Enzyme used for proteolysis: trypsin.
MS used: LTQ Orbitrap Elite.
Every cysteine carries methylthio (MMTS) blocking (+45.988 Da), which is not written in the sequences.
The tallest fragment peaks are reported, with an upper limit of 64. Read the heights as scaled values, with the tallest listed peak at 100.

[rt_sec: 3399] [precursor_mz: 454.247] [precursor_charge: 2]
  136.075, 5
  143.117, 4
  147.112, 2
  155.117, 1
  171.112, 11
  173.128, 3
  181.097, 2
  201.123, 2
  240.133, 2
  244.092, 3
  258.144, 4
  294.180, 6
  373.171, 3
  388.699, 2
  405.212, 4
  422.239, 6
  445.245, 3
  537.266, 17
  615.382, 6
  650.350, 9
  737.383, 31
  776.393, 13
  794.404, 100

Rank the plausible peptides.
IGSIDQFK
Estimated confidence: 0.99

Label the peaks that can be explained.
147.112 y1; 294.180 y2; 422.239 y3; 537.266 y4; 650.350 y5; 737.383 y6; 794.404 y7; 171.112 b2; 258.144 b3; 405.212 y3-NH3; 776.393 y7-H2O; 388.699 y7-H2O²⁺; 240.133 b3-H2O; 143.117 a2; 445.245 parent-H2O²⁺; 173.128 internal SI-CO; 201.123 internal SI; 244.092 internal DQ; 373.171 internal GSID

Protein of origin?
Uncharacterized protein (POCTA_138.1.T0090058, A0A8S1SCR8, Paramecium octaurelia), residues 1336 to 1343; it is shared, with other genes numbering 2.

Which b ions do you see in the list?
b2 and b3.

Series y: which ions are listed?
y1, y2, y3, y4, y5, y6 and y7.